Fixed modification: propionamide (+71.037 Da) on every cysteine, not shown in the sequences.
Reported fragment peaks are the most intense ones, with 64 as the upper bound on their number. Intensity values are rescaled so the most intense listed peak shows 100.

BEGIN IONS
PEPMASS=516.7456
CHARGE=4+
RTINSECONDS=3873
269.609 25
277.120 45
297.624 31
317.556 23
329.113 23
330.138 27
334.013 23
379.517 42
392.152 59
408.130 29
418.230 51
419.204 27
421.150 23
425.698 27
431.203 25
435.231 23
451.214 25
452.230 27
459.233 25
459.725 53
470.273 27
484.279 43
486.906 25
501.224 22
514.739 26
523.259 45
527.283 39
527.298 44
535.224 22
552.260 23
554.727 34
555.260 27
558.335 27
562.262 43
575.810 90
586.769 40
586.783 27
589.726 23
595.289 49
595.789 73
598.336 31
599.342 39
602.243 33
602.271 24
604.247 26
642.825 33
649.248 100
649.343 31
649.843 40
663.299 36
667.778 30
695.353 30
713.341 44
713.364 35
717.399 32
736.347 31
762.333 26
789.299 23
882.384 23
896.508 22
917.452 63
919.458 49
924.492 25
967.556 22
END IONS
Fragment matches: y4 at 527.30, y5 at 598.34, y6 at 713.36, y8 at 917.45, y8++ at 459.23, y9++ at 523.26, y11++ at 595.29, b6 at 649.25, b7 at 762.33, y6-H2O at 695.35, y9-NH3++ at 514.74, y11-NH3++ at 586.77, y12-H2O++ at 642.83, internal DFE at 392.15, internal N[Deamidated]AHK at 452.23
Assignment: AADFEDLLSGQGFN[Deamidated]AHKDK
Probability correct: 90%
Molecular formula: C90H134N24O32 | Precursor mass error: -3.1 ppm | Intensity explained: 28% | Cleavages seen: 8 of 18 | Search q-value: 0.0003 | Protein's organism: Homo sapiens

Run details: Material from Homo sapiens was analysed. Sample details: material: cerebral cortex; clinical group: chronic traumatic encephalopathy; extract: sarkosyl-insoluble fraction. Proteins were subjected to digestion with trypsin. Instrument: timsTOF Pro.